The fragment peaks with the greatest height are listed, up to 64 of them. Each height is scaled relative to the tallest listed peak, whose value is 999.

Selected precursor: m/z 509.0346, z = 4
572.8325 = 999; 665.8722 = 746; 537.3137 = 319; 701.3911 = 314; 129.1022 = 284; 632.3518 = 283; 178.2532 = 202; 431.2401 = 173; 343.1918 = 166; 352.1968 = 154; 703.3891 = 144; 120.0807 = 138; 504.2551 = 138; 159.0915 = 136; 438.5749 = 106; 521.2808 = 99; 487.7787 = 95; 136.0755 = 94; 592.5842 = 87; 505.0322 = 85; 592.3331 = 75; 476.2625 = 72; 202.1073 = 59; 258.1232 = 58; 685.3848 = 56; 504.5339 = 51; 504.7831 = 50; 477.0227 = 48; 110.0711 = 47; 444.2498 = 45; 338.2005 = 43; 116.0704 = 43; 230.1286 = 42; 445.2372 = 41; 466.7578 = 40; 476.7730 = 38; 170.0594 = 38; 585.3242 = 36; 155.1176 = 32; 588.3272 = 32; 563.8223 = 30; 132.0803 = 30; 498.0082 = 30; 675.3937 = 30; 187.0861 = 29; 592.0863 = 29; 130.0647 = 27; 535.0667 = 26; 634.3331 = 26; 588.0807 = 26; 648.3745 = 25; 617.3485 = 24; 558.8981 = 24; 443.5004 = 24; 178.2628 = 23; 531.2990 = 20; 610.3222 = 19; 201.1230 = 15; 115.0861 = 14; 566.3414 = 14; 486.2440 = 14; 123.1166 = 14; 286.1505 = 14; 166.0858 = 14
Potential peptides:
1) ERAFKAWAVARLSQRFP - confident
Calculated mass: 2032.1119 Da; Error: -1.3 ppm; Cleavages seen: 10 of 16; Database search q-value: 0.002; Source protein: Albumin (ALB, P02768); Location: 232-248; Organism: Homo sapiens; Observed mass: 2032.109 Da; Order not fixed by the main ion series: A3-F4, A10-L12, S13-F16
Assigned peaks: y(1) at 116.0704, imm. F at 120.0807, imm. W at 159.0915, int LS at 201.1230, int AW-CO at 230.1286, int AW at 258.1232, b(2) at 286.1505, b(6)-H2O^2 at 343.1918, b(6)^2 at 352.1968, y(11)^3 at 444.2498, b(7)^2 at 445.2372, a(4) at 476.2625, y(16)^4 at 476.7730, y(16)^4 iso1 at 477.0227, b(4)-H2O at 486.2440, y(8)^2 at 487.7787, b(4) at 504.2551, precursor-H2O^4 at 504.5339, precursor-NH3^4 at 504.7831, precursor-NH3^4 iso1 at 505.0322, b(9)-H2O^2 at 521.2808, y(9)^2 at 537.3137, y(10)-H2O^2 at 563.8223, y(10)^2 at 572.8325, b(5) at 632.3518, y(5) at 634.3331, y(11)^2 at 665.8722, a(6) at 675.3937, y(12)^2 at 701.3911, b(6) at 703.3891

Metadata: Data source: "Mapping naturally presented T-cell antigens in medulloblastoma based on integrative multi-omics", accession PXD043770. The origin of the sample is Homo sapiens. Sample details: material: brain tumor tissue; clinical group: medulloblastoma; extract: HLA class II immunoprecipitation (Tü39 and L243). No protease was added before measurement. Instrument = Orbitrap Fusion Lumos; fragmentation = HCD.